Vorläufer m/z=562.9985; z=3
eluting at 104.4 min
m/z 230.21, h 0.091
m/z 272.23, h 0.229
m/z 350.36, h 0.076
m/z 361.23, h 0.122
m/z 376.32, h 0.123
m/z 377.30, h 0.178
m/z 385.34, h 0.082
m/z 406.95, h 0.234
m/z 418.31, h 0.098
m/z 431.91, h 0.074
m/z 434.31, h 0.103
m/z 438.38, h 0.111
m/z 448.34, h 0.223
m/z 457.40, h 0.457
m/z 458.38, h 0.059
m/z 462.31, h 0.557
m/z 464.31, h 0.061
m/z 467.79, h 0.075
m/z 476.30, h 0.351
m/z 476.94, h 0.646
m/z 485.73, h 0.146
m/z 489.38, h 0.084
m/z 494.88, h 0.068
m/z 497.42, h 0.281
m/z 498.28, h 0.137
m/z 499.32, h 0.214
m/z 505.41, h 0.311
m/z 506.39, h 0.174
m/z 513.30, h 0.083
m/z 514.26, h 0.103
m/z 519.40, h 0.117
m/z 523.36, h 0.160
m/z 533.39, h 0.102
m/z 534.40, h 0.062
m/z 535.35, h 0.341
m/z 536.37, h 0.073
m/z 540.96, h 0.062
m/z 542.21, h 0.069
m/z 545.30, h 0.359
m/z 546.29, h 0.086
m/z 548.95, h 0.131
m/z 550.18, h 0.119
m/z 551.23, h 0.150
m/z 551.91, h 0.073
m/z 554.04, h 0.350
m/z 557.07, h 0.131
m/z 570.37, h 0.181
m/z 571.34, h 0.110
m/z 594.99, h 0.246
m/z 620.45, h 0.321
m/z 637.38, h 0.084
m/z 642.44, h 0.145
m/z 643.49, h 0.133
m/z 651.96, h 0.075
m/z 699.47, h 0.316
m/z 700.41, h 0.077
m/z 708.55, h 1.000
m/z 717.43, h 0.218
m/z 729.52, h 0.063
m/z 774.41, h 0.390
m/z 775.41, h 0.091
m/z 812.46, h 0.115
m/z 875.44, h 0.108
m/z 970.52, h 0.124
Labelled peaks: y2 +PR 272.23, y3 +L 385.34, y4 +N 499.32, y5 +A 570.37, y6 +F 717.43, y7 +G 774.41, y8 +T 875.44, y8^2+ 438.38, y9^2+ +L 494.88, b4 699.47, b5 +L 812.46, b6^2+ +T 457.40, b7 +G 970.52, b9^2+ +FA 594.99, b10^2+ +N 651.96, b11^2+ +L 708.55, b6-H2O^2+ 448.34, b7-H2O^2+ 476.94, b7^2+ or y9-H2O^2+ 485.73, prec-H2O^3+ 557.07, y7 isotope 775.41
Likeliest peptide: [TMT6plex]-DILQLTGFANLPR
P(correct): 0.99
Modified residues: a TMT 6/10/11-plex tag on the N-terminus; Calculated monoisotopic mass: 1685.9667 Da; Share of listed intensity explained: 44%; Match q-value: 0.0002; Protein: Semaphorin-3G (Sema3g, Q4LFA9); Residues: 709-721; Organism: Mus musculus; Measured neutral mass: 1685.974 Da; Residues the ladder does not order: D1-Q4, P12-R13

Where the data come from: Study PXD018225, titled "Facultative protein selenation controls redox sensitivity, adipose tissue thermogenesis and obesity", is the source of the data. Sampled organism(s): Mus musculus. Protease used: trypsin. Fragmentation by CID; spectra measured on LTQ Orbitrap Velos. Fragment m/z values are accurate only to about 0.5.